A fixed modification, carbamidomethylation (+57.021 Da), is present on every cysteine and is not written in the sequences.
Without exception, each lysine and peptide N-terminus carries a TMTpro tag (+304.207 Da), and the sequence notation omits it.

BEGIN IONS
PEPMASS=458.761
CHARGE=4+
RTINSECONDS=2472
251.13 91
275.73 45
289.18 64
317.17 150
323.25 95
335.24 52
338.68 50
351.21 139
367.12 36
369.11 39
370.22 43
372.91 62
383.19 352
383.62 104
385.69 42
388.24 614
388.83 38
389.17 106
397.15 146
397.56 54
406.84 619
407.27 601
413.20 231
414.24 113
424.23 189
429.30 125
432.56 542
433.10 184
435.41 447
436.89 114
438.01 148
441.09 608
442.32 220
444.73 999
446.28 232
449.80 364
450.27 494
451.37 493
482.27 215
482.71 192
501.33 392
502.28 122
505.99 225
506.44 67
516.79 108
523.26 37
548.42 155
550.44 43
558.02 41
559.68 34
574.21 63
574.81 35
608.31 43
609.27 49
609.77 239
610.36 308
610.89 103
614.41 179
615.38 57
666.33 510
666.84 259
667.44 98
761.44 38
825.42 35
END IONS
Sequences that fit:
* HRPAEHDALLAAAR | 99%
Calculated monoisotopic mass: 1831.0138 Da
Explained intensity: 32%
Bond coverage: 5 of 13
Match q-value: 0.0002
From protein: Uncharacterized protein (KY5_3297c, A0A291QA13)
Stretches of unproven order: H1-H6, D7-A8, A12-R14
Explained peaks: 444.73 -> b9+++, 388.24 -> y4, 407.27 -> b8+++, 666.33 -> b9++, 501.33 -> y5, 609.77 -> b8++, 614.41 -> y6, 317.17 -> y3, 502.28 -> y5 M+1, 516.79 -> b6++, 251.13 -> y5++, 615.38 -> y6 M+1, 370.22 -> y4-H2O

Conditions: The sample under study is from Streptomyces formicae. Recorded for this sample: material: whole-cell biomass; medium: SFM agar; time: 5 days growth. Proteolysis was carried out with trypsin. The instrument was Orbitrap Eclipse, and the fragmentation method was CID. Fragment masses are of low resolution, good to about 0.5 m/z.